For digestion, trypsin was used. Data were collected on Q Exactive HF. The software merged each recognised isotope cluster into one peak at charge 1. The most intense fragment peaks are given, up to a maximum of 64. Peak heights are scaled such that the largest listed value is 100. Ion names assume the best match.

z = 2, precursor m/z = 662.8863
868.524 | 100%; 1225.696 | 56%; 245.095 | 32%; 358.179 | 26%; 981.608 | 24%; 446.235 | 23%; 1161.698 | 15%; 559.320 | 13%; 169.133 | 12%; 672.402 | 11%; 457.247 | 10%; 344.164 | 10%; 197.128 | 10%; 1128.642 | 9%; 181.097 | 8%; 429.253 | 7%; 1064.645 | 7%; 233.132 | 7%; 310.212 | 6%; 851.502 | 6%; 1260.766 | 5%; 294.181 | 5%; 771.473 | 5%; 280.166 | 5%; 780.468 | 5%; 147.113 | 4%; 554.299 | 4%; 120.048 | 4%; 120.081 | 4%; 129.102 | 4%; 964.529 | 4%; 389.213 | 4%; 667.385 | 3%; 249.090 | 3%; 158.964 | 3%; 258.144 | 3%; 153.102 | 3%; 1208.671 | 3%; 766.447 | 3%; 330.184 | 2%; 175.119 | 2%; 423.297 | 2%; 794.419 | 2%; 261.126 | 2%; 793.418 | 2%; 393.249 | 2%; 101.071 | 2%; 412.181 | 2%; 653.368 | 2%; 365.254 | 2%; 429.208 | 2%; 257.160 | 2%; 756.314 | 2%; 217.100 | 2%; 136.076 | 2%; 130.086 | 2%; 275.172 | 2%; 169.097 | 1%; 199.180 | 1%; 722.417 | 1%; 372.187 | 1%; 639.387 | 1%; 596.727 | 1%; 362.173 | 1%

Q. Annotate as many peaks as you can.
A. y1 at 147.113 | y2 at 275.172 | y3 at 389.213 | y4 at 446.235 | y5 at 559.320 | y6 at 672.402 | y7 at 771.473 | y8 at 868.524 | y9 at 981.608 | y10 at 1128.642 | y11 at 1225.696 | b2 at 197.128 | b3 at 344.164 | b4 at 457.247 | b5 at 554.299 | b6 at 653.368 | b7 at 766.447 | y1-H2O at 129.102 | y1-NH3 at 130.086 | y2-H2O at 257.160 | y2-NH3 at 258.144 | y3-NH3 at 372.187 | y4-NH3 at 429.208 | y8-NH3 at 851.502 | y10-CH4SO at 1064.645 | y11-CH4SO at 1161.698 | y11-NH3 at 1208.671 | b3-CH4SO at 280.166 | b4-CH4SO at 393.249 | a2 at 169.133 | a4 at 429.253 | internal-PM[Oxidation]-CO at 217.100 | internal-M[Oxidation]L-CO at 233.132 | internal-PM[Oxidation] at 245.095 | internal-M[Oxidation]L at 261.126 | internal-LPV at 310.212 | internal-PM[Oxidation]L at 358.179 | internal-LPVL at 423.297 | internal-PM[Oxidation]LPVL at 667.385 | immonium Q at 101.071

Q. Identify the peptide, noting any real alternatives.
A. VPM[Oxidation]LPVLIGNQK (99%)

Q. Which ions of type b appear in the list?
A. b2, b3, b4, b5, b6 and b7.

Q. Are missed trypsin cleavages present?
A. No.

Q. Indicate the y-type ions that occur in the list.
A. y1, y2, y3, y4, y5, y6, y7, y8, y9, y10 and y11.